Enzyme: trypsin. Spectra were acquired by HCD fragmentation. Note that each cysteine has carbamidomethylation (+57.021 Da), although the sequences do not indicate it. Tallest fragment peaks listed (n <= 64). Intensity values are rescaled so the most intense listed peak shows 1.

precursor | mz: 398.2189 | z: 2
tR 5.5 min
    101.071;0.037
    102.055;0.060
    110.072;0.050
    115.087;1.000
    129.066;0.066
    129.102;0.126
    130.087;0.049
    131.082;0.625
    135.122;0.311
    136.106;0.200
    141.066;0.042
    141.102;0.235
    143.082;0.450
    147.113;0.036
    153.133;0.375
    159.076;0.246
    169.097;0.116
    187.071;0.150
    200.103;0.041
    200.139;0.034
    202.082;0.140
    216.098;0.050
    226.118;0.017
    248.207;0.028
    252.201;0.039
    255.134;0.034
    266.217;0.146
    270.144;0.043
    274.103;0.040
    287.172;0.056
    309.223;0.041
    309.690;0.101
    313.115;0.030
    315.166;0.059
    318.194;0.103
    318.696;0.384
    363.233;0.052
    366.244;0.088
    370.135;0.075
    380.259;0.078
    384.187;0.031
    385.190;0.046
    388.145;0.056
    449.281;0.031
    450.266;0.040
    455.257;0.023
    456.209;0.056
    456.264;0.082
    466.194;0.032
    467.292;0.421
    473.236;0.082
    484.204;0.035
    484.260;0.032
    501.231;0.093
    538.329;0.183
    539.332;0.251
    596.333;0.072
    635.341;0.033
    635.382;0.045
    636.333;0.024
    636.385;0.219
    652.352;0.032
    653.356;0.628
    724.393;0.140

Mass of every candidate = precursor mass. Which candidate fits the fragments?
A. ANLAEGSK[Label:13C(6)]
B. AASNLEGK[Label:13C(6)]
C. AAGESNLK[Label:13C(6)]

Answer: C, AAGESNLK[Label:13C(6)]. b and y ion matches: 2 for A, 4 for B and 9 for C.

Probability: 99%
Peaks accounted for:
  101.071 int(AG-28)
  102.055 E immonium
  115.087 a2
  129.066 int(AG)
  135.122 y1-18
  136.106 y1-17
  143.082 b2
  153.133 y1
  159.076 int(GE-28)
  187.071 int(GE)
  200.103 b3
  202.082 int(SN)
  248.207 y2-18
  266.217 y2
  274.103 int(GES)
  315.166 int(SNL)
  363.233 y3-17
  380.259 y3
  388.145 int(GESN)
  449.281 y4-18
  450.266 y4-17
  467.292 y4
  596.333 y5
  635.341 y6-18
  636.333 y6-17
  653.356 y6
  724.393 y7